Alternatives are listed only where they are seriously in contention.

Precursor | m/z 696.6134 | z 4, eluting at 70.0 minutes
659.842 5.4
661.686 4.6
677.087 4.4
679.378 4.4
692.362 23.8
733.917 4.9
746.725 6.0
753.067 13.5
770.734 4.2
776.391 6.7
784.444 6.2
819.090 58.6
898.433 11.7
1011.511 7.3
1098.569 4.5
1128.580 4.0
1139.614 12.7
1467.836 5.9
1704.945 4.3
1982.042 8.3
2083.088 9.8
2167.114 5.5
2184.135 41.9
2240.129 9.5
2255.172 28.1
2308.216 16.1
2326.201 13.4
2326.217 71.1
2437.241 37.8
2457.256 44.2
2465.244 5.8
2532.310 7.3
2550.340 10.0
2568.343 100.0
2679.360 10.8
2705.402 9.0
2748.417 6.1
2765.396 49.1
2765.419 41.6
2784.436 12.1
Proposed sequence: NTLEAATTYNHTLITKIQEEVHEK
Probability: 0.99
Backbone bonds with an ion: 13 of 23
Observed mass: 2782.424 Da
Order not fixed by the main ion series: N1-T2, Y9-N10, L13-T15, Q18-K24
Fragment annotation: y22 2568.343, y21³⁺ 819.090, y18 2184.135, y21-H2O 2437.241, y19 2255.172, precursor-NH3⁴⁺ 692.362, y20-H2O 2308.216, y20 2326.201, y9 1139.614, y7 898.433, y22-H2O 2550.340, y17 2083.088, y16 1982.042, y8 1011.511, y13²⁺ 784.444, y18-NH3 2167.114, y12²⁺ 733.917, y14 1704.945

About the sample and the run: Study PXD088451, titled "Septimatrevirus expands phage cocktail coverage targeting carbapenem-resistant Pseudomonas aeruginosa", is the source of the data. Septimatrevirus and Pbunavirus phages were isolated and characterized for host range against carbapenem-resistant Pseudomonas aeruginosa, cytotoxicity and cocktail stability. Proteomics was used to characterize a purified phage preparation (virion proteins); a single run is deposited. Cleaved with trypsin. Instrument: timsTOF HT.